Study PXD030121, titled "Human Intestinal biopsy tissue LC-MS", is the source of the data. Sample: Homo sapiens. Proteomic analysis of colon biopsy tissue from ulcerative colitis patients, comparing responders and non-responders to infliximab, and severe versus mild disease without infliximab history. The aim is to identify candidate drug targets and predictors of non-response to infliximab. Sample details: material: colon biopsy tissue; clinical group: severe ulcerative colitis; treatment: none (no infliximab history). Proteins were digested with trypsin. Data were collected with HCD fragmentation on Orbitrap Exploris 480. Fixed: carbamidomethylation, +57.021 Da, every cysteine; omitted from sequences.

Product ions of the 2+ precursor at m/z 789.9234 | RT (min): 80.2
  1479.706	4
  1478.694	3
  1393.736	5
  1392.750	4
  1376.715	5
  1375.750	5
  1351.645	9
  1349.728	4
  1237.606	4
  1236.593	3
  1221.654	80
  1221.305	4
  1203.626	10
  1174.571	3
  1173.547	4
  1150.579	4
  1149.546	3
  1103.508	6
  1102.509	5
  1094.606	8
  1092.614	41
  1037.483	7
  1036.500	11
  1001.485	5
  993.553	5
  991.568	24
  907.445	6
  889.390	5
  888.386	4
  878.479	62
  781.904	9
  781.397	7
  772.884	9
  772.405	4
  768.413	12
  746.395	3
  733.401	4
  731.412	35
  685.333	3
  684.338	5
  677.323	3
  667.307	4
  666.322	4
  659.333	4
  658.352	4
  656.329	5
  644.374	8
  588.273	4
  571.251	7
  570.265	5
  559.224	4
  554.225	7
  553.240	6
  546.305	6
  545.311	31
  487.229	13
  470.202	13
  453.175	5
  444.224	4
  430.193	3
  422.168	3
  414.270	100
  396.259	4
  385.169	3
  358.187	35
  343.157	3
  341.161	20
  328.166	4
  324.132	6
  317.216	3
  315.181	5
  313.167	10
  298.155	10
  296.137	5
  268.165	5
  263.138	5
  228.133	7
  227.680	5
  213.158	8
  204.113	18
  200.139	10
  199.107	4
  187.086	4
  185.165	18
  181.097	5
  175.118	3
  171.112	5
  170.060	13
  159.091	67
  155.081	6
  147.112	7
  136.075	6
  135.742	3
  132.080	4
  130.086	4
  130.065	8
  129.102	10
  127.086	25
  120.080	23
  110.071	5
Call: WK[Carbamyl]ETLFSVMPGLK
ID confidence: highly likely, 90%
Other contenders: nothing close
Monoisotopic mass: 1577.8276 Da; Error: +3.0 ppm; Taxon: Homo sapiens; Order taken from the database: G11-L12
Peak identities:
414.270 y4
1221.654 y11
159.091 W immonium
878.479 y8
1092.614 y10
358.187 b2
731.412 y7
545.311 y5
127.086 PG-CO internal
991.568 y9
120.080 F immonium
341.161 b2-NH3
470.202 b3-NH3
487.229 b3
129.102 y1-H2O
1203.626 y11-H2O
781.904 precursor-NH3 2+ iso1
644.374 y6
781.397 precursor-NH3 2+
147.112 y1
571.251 b4-NH3
155.081 PG internal
570.265 b4-H2O
684.338 b5-NH3
268.165 PGL internal
171.112 GL internal
1392.750 y12
588.273 b4
328.166 VMP internal
396.259 y4-H2O
130.086 y1-NH3
317.216 y3